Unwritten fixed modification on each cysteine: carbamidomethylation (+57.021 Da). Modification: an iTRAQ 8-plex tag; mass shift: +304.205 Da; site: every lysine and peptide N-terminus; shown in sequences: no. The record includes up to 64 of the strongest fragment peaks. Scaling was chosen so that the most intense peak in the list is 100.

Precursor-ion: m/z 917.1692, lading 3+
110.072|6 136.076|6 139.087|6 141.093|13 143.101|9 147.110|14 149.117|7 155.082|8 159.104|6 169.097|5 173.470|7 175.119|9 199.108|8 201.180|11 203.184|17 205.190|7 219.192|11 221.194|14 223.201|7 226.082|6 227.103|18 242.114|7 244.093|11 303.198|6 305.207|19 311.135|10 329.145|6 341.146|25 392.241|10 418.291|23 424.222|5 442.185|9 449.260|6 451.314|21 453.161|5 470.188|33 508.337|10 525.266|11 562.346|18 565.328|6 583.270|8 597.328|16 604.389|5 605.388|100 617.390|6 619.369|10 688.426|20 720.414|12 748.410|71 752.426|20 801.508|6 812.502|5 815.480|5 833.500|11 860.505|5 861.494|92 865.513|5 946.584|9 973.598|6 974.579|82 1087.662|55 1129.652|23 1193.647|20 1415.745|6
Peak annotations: 451.31 is y1 +K, 508.34 is y2 +G, 605.39 is y3 +P, 303.20 is y3^2, 752.43 is y4 +M[Oxidation], 865.51 is y5 +I, 1193.65 is y9, 597.33 is y9^2, 392.24 is b1 +S, 449.26 is b2 +G, 562.35 is b3 +L, 619.37 is b4 +G, 748.41 is b5 +E, 861.49 is b6 +L, 974.58 is b7 +I, 1087.66 is b8 +L, 688.43 is y4-CH4SO, 801.51 is y5-CH4SO, 1129.65 is y9-CH4SO, 565.33 is y9-CH4SO^2, 720.41 is a5, 833.50 is a6, 946.58 is a7, 155.08 is PG internal, 199.11 is PE-CO internal, 226.08 is EN-H2O internal, 227.10 is PE internal, 242.11 is PGS internal, 244.09 is EN internal, 329.15 is PGSS internal, 341.15 is PEN internal, 470.19 is PENE internal
Proposed peptides: {"SGLGELILPENEPGSSIM[Oxidation]PGK": 0.99}
Error: +1.0 ppm
Matched intensity: 73%
Order taken from the database: P9-E12, P13-S16

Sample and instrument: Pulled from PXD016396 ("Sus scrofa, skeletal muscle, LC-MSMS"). Sampled organism(s): Sus scrofa domesticus. The sample: run type: fraction series; strain: Duroc x Landrace x Large White crossbred; material: longissimus dorsi skeletal muscle; multiplexed diets: control (1.31% lysine), lysine deficiency (0.83% lysine), lysine rescue, pooled reference; fraction: 14. Digested with trypsin. Recorded with HCD fragmentation (instrument: Orbitrap Fusion).